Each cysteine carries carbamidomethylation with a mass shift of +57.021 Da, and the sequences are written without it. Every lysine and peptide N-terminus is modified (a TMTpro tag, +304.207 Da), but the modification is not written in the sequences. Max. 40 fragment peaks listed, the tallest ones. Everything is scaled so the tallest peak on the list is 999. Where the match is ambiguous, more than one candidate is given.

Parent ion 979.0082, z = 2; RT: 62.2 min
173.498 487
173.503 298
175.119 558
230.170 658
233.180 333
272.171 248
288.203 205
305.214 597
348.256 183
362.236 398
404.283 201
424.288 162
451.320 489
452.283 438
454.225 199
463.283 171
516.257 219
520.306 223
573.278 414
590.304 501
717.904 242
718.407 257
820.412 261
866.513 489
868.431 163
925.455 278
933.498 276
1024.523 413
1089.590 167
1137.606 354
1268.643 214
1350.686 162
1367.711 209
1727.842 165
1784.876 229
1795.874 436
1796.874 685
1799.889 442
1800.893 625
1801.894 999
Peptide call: GTGSSSSGVLMVGPNFR - 99%
Modified residues: only the fixed ones; Monoisotopic mass: 1956.0060 Da; Share of listed intensity explained: 40%; Backbone bonds with an ion: 11 of 16; Protein: Casein kinase I isoform gamma-3 (Csnk1g3, Q62763); Species: Rattus norvegicus; Measured neutral mass: 1956.002 Da; Residues whose order the peaks leave open: G13-F16
Assigned peaks: y1 = 175.119; intact tag = 305.214; b1 = 362.236; b2 = 463.283; y4-NH3 = 516.257; b3 = 520.306; y5-NH3 = 573.278; y5 = 590.304; y7 = 820.412; b7 = 868.431; b8 = 925.455; y8 = 933.498; b9 = 1024.523; y10 = 1089.590; b10 = 1137.606; b11 = 1268.643; y13 = 1350.686; b12 = 1367.711

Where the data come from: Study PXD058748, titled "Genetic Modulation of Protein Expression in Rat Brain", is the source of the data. The sample analysed here came from Rattus norvegicus. Sample details: material: whole brain. The proteins underwent trypsin digestion. Data were collected with HCD fragmentation on Orbitrap Fusion.